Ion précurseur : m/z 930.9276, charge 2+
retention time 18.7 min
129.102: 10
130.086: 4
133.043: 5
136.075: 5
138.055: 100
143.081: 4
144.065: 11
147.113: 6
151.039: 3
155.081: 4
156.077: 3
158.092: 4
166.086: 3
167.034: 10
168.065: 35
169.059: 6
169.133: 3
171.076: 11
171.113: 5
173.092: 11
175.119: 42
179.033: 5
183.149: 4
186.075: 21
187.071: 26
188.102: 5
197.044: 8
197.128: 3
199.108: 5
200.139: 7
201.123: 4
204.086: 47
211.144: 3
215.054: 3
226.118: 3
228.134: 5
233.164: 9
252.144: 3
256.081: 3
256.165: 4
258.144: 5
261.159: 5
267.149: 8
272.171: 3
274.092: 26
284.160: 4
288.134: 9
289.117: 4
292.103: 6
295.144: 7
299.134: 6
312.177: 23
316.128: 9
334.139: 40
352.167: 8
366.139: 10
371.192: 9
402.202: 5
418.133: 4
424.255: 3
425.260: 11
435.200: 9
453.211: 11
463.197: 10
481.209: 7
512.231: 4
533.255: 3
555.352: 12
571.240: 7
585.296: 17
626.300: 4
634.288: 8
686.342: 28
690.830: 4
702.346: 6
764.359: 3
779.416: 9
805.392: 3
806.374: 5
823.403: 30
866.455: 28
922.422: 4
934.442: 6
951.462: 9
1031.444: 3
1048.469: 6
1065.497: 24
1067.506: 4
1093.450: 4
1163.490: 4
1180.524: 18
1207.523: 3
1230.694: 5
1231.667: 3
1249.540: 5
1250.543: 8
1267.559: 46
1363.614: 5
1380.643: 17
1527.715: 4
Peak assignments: [(175.119, "y1"), (312.177, "y2"), (425.260, "y3"), (585.296, "y4"), (686.342, "y5"), (823.403, "y6"), (951.462, "y7"), (1065.497, "y8"), (533.255, "y8^2+"), (1180.524, "y9"), (1267.559, "y10"), (634.288, "y10^2+"), (1380.643, "y11"), (690.830, "y11^2+"), (1527.715, "y12"), (764.359, "y12^2+"), (187.071, "b2"), (334.139, "b3"), (481.209, "b4"), (158.092, "y1-NH3"), (805.392, "y6-H2O"), (806.374, "y6-NH3"), (934.442, "y7-NH3"), (1048.469, "y8-NH3"), (1163.490, "y9-NH3"), (1249.540, "y10-H2O"), (1250.543, "y10-NH3"), (1363.614, "y11-NH3"), (169.059, "b2-H2O"), (316.128, "b3-H2O"), (463.197, "b4-H2O"), (453.211, "a4"), (922.422, "prec-NH3^2+"), (201.123, "int LS"), (233.164, "int FL-CO"), (261.159, "int FL"), (267.149, "int FF-CO"), (295.144, "int FF"), (352.167, "int GFF"), (512.231, "int HTC[Carbamidomethyl]I"), (133.043, "imm(C(cam))")]
Peptide: EGFFLSDNQHTC[Carbamidomethyl]IHR
ID confidence: secure
Matched intensity: 47%; Bonds covered: 13 of 14; Taxon: Homo sapiens; Precursor neutral mass: 1859.841 Da

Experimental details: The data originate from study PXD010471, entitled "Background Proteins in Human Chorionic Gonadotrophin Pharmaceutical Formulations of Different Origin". Source organism: Homo sapiens. Peptides were generated by digestion with trypsin. Fragmentation was carried out by HCD, with Q Exactive as the instrument.